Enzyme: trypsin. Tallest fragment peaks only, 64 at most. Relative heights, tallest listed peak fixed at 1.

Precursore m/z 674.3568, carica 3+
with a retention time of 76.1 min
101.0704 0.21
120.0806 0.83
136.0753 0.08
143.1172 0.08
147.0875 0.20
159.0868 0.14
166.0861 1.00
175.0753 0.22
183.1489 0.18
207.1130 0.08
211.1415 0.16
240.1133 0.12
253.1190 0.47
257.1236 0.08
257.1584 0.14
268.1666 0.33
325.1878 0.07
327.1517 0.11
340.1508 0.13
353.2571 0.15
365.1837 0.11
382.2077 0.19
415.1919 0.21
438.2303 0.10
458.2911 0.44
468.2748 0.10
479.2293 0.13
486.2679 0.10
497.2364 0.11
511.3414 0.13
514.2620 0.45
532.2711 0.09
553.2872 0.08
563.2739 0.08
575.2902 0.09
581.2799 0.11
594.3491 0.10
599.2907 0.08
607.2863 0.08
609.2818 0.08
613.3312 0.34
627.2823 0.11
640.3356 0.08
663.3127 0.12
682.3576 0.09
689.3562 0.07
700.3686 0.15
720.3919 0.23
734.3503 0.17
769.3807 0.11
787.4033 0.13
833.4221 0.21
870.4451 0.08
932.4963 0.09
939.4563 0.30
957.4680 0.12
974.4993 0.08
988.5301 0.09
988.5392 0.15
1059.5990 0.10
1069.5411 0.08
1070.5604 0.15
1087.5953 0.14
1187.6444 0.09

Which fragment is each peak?
166.0861 y1 +F, 253.1190 y2 +S, 340.1508 y3 +S, 720.3919 y7, 415.1919 b4, 514.2620 b5 +V, 613.3312 b6 +V, 700.3686 b7 +S, 787.4033 b8 +S, 1187.6444 b12, 497.2364 b5-NH3, 682.3576 b7-H2O, 769.3807 b8-H2O, 870.4451 b9-H2O, 957.4680 b10-H2O, 1070.5604 b11-H2O, 486.2679 a5, 257.1236 int QQ, 268.1666 int PLG, 325.1878 int NPL, 382.2077 int NPLG, 101.0704 Imm-Q, 120.0806 Imm-F

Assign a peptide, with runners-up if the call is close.
ASQQVVSSTSLVNPLGISSF [99%]

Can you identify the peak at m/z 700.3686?
The ion at m/z 700.3686 is b7, corresponding to the first 7 residues (ASQQVVS), charge 1+.

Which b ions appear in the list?
b4, b5, b6, b7, b8 and b12.

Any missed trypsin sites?
No, none.